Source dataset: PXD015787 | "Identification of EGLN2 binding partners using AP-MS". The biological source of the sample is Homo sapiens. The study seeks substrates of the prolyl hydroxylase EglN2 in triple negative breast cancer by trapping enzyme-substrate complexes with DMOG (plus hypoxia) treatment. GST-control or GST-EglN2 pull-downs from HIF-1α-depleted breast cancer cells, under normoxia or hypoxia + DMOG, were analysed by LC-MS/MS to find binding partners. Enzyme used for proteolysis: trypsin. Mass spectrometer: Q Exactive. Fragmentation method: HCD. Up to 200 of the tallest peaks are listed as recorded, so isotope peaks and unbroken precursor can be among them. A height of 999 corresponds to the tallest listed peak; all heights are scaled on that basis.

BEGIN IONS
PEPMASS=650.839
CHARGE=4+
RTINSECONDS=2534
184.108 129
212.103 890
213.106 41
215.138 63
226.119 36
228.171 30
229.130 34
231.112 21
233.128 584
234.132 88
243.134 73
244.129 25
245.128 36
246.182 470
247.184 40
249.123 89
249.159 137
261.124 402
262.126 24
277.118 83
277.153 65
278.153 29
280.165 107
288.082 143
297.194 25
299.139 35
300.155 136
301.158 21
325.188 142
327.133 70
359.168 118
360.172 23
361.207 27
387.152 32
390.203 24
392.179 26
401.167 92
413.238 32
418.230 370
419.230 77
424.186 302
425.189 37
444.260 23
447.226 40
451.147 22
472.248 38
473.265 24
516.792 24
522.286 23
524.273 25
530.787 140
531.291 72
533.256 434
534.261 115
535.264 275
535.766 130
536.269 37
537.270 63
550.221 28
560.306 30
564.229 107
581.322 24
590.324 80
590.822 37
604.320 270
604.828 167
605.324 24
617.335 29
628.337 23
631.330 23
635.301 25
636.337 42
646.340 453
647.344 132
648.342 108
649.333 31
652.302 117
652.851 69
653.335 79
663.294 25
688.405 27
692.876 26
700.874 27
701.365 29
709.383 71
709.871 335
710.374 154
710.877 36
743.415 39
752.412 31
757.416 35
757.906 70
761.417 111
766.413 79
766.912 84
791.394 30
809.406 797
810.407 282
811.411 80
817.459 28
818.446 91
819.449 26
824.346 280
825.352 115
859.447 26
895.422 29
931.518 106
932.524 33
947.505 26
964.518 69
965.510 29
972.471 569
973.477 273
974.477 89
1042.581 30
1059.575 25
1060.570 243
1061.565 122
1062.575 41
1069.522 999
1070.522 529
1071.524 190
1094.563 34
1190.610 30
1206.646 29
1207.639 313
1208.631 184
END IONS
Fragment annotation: 246.18: y2, 361.21: y3, 418.23: y4, 533.26: y5, 646.34: y6, 809.41: y7, 972.47: y8, 1069.52: y9, 535.26: y9++, 244.13: b2, 761.42: b6, 818.45: b7, 931.52: b8, 1060.57: b9, 530.79: b9++, 1207.64: b10, 604.32: b10++, 652.85: b11++, 709.87: b12++, 766.41: b13++, 228.17: y2-H2O, 628.34: y6-H2O, 791.39: y7-H2O, 226.12: b2-H2O, 743.42: b6-H2O, 1190.61: b10-NH3, 700.87: b12-H2O++, 701.37: b12-NH3++, 757.42: b13-H2O++, 757.91: b13-NH3++, 184.11: internal PN-CO, 212.10: internal PN, 215.14: internal EL-CO, 233.13: internal PY-CO, 243.13: internal EL, 245.13: internal FP, 249.12: internal FE-CO, 249.16: internal YI-CO, 261.12: internal PY, 277.12: internal FE, 277.15: internal YI, 288.08: internal DGD, 299.14: internal YY-CO, 300.16: internal ELG, 325.19: internal PNL, 327.13: internal YY, 387.15: internal DGDV, 390.20: internal FEL, 392.18: internal YID, 401.17: internal IDGD, 413.24: internal ELGL, 424.19: internal PYY, 447.23: internal FELG, 537.27: internal LPYY, 652.30: internal PYYID, 213.11: internal PN M+1, 234.13: internal PY-CO M+1, 247.18: y2 M+1, 262.13: internal PY M+1, 301.16: internal ELG M+1, 419.23: y4 M+1, 425.19: internal PYY M+1, 531.29: b9++ M+1, 534.26: y5 M+1, 535.77: y9++ M+1, 536.27: y9++ M+2, 604.83: b10++ M+1, 605.32: b10++ M+2, 647.34: y6 M+1, 648.34: y6 M+2, 710.37: b12++ M+1, 710.88: b12++ M+2, 766.91: b13++ M+1, 810.41: y7 M+1, 811.41: y7 M+2, 819.45: b7 M+1, 932.52: b8 M+1, 973.48: y8 M+1, 974.48: y8 M+2, 1061.57: b9 M+1, 1062.58: b9 M+2, 1070.52: y9 M+1, 1071.52: y9 M+2
Likeliest peptide: N(+0.98)KKFELGLEFPNLPYYIDGDVK
Confidence in the match: 98%
Other possibilities: n/a
Elemental formula: C123H182N26O36
Backbone bonds with an ion: 16 of 21
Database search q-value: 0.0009
Stretches of unproven order: N1-K2, K3-L6, V21-K22